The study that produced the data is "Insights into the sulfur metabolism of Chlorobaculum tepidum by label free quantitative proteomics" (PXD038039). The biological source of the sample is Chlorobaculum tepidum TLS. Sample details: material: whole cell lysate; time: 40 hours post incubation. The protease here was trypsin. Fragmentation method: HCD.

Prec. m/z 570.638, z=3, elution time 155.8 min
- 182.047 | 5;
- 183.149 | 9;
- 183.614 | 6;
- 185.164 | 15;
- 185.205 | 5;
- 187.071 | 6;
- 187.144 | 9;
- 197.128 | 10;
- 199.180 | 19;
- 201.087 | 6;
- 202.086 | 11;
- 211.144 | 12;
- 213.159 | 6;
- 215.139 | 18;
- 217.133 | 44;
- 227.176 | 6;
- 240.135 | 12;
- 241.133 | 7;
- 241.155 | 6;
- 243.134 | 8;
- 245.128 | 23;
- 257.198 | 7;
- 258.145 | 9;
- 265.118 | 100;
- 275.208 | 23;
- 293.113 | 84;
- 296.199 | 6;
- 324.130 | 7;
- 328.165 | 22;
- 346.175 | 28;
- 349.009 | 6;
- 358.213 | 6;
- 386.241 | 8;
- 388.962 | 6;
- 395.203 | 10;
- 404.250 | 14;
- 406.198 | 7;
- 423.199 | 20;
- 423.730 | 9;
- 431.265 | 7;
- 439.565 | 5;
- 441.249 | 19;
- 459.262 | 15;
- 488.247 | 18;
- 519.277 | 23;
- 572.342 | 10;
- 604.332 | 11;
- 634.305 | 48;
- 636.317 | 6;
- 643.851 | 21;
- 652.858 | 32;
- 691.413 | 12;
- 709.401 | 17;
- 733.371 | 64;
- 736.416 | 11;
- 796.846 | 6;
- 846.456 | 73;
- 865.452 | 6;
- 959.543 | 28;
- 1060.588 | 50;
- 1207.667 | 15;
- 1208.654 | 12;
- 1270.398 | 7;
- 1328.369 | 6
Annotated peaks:
275.208  y2 +KK
404.250  y3 +E
519.277  y4 +D
634.305  y5 +D
733.371  y6 +V
846.456  y7 +L
423.730  y7(2+)
959.543  y8 +L
1060.588  y9 +T
1207.667  y10 +F
604.332  y10(2+)
652.858  y11(2+) +P
709.401  y12(2+) +L
293.113  b2 +YE
406.198  b3 +L
257.198  y2-H2O
386.241  y3-H2O
643.851  y11-H2O(2+)
265.118  a2
183.149  internal LP-CO
185.164  internal LV-CO
187.144  internal TL-CO
197.128  internal TL-H2O
199.180  internal LL-CO
211.144  internal LP
213.159  internal LV
215.139  internal TL
217.133  internal PF-CO
227.176  internal LL
240.135  internal EK-H2O
243.134  internal EL
245.128  internal PF
258.145  internal EK
328.165  internal PFT-H2O
346.175  internal PFT
358.213  internal LPF
459.262  internal LPFT
572.342  internal PFTLL
Top candidate: YELPFTLLVDDEKK
Conf.: 99%
Mods: none; Chemical formula: C80H124N16O25; Calculated mass: 1708.8924 Da; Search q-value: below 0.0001; Protein match: thioredoxin-dependent peroxiredoxin (bcp-1, Q8KEM5); Location: 85-98; Observed mass: 1708.892 Da; Residues whose order the peaks leave open: Y1-E2